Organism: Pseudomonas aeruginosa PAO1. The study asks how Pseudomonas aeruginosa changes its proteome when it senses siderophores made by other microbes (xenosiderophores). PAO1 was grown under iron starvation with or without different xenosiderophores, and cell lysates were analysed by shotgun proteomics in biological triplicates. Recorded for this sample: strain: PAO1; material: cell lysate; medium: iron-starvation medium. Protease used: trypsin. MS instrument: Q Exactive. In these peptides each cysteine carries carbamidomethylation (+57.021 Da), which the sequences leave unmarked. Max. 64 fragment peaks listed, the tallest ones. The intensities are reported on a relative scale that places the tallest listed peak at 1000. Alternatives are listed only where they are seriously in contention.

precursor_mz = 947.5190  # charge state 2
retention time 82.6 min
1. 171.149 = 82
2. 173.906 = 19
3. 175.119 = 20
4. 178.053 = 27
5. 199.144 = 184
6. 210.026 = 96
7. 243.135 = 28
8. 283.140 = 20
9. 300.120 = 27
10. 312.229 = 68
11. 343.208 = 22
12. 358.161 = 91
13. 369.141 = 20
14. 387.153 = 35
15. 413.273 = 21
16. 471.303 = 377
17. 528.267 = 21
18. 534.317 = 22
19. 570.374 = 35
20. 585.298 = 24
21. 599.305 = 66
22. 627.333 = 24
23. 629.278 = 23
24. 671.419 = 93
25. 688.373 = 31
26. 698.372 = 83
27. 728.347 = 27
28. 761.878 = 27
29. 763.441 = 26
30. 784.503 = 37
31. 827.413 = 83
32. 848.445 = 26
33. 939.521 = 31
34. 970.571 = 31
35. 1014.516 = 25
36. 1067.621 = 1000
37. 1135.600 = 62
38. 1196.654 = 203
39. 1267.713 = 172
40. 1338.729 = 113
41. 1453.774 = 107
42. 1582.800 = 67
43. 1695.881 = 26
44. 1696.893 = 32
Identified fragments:
| m/z | ion |
|---|---|
| 1067.621 | y10 |
| 471.303 | y4 |
| 1196.654 | y11 |
| 199.144 | b2 |
| 1267.713 | y12 |
| 1338.729 | y13 |
| 1453.774 | y14 |
| 671.419 | y6 |
| 358.161 | internal LED |
| 698.372 | b7 |
| 827.413 | b8 |
| 171.149 | a2 |
| 312.229 | b3 |
| 1582.800 | y15 |
| 784.503 | y7 |
| 387.153 | internal EDAA |
| 570.374 | y5 |
| 1696.893 | y16 isotope |
| 970.571 | y9 |
| 243.135 | internal LE |
| 848.445 | y16 2+ |
| 1695.881 | y16 |
| 627.333 | b6 |
| 534.317 | y10 2+ |
Top candidate: VVLEDAAEPGEITVPARK
Certainty: 99%
Modifications: none | Monoisotopic mass: 1893.0207 Da | Precursor mass error: +1.4 ppm | Bond coverage: 12 of 17 | Protein's organism: Pseudomonas aeruginosa | Precursor neutral mass: 1893.023 Da | Residues whose order the peaks leave open: G10-E11, P15-K18